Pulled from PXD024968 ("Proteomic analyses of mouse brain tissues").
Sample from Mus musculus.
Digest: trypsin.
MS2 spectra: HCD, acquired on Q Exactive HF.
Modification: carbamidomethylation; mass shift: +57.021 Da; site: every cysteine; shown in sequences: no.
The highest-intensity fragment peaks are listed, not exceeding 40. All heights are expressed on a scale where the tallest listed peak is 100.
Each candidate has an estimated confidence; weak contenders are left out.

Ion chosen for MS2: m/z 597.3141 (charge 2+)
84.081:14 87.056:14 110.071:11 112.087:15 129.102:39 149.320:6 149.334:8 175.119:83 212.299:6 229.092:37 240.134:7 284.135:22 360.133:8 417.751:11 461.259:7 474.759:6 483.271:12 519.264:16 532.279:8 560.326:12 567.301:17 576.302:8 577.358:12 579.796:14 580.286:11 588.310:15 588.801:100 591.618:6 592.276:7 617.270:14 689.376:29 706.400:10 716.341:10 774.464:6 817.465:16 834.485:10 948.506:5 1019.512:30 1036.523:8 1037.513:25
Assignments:
y1 175.119
y4 577.358
y5 706.400
y6^2+ 417.751
y7^2+ 483.271
b3 229.092
b4 360.133
b6 617.270
b7 716.341
b9 1019.512
y3-NH3 461.259
y4-NH3 560.326
y5-NH3 689.376
y6-NH3 817.465
y7-NH3 948.506
y7-NH3^2+ 474.759
a2 87.056
p-H2O^2+ 588.310
p-NH3^2+ 588.801
immonium K-NH3 84.081
immonium R-NH3 112.087
ID: GGNMKEVFRR, probability 99%
Calculated monoisotopic mass: 1192.6135 Da; Precursor error: +0.1 ppm; Cleavages seen: 6 of 9; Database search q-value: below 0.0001; From protein: Creatine kinase M-type (Ckm, P07310); Position in protein: 243-252; Taxon: Mus musculus; Order not fixed by the main ion series: G1-N3, F8-R9